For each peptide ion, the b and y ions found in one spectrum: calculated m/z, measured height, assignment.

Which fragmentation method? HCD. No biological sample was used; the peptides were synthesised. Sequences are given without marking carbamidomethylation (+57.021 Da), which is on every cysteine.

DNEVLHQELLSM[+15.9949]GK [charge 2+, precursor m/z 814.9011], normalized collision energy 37
147.11 (17) = y1,
204.13 (49) = y2,
230.08 (69) = b2,
351.17 (12) = y3,
359.12 (100) = b3,
438.20 (24) = y4,
458.19 (25) = b4,
529.77 (11) = y9²⁺,
551.29 (8) = y5,
571.27 (8) = b5,
708.33 (22) = b6,
793.41 (11) = y7,
836.39 (14) = b7,
921.47 (8) = y8,
965.43 (35) = b8,
1058.53 (11) = y9,
1078.52 (24) = b9

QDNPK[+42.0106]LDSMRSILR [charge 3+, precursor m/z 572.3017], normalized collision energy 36
175.12 (19) = y1,
244.09 (7) = b2,
288.20 (2) = y2,
358.14 (1) = b3,
388.23 (1) = y6²⁺,
431.75 (52) = y7²⁺,
455.19 (2) = b4,
488.32 (6) = y4,
489.26 (21) = y8²⁺,
545.81 (53) = y9²⁺,
630.86 (31) = y10²⁺,
679.38 (100) = y11²⁺,
736.41 (36) = y12²⁺,
793.92 (11) = y13²⁺,
862.49 (3) = y7

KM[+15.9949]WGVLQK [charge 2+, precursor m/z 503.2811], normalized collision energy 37
147.11 (100) = y1,
275.17 (51) = y2,
276.14 (23) = b2,
388.26 (66) = y3,
439.23 (6) = y7²⁺,
462.22 (31) = b3,
487.32 (14) = y4,
519.24 (14) = b4,
544.35 (49) = y5,
618.31 (66) = b5,
730.42 (74) = y6,
859.45 (6) = b7,
877.46 (23) = y7

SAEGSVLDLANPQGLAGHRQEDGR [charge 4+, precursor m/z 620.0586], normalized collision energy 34
159.08 (22) = b2,
175.12 (6) = y1,
232.14 (49) = y2,
288.12 (5) = b3,
345.14 (3) = b4,
347.17 (4) = y3,
432.17 (3) = b5,
449.22 (2) = y7²⁺,
474.24 (22) = y13³⁺,
476.21 (1) = y4,
477.73 (2) = y8²⁺,
512.25 (1) = y14³⁺,
513.25 (12) = y9²⁺,
531.24 (3) = b6,
569.79 (4) = y10²⁺,
598.30 (43) = y11²⁺,
604.27 (3) = y5,
644.33 (3) = b7,
662.33 (17) = y12²⁺,
710.86 (100) = y13²⁺,
759.35 (12) = b8,
760.37 (5) = y6,
767.88 (31) = y14²⁺,
768.37 (25) = b23³⁺,
803.40 (21) = y15²⁺,
859.94 (11) = y16²⁺,
872.44 (2) = b9,
917.45 (16) = y17²⁺,
937.48 (3) = b19²⁺,
973.99 (8) = y18²⁺,
1023.53 (2) = y19²⁺

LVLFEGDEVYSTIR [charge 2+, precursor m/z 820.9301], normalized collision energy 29
175.12 (7) = y1,
213.16 (100) = b2,
288.20 (4) = y2,
326.24 (43) = b3,
389.25 (6) = y3,
473.31 (7) = b4,
476.28 (19) = y4,
584.78 (3) = y10²⁺,
602.35 (6) = b5,
639.35 (36) = y5,
658.31 (13) = y11²⁺,
714.85 (15) = y12²⁺,
738.41 (18) = y6,
764.39 (2) = y13²⁺,
774.40 (1) = b7,
867.46 (18) = y7,
903.45 (3) = b8,
982.48 (15) = y8,
1002.51 (2) = b9,
1039.51 (91) = y9,
1168.55 (79) = y10,
1315.62 (64) = y11,
1428.70 (35) = y12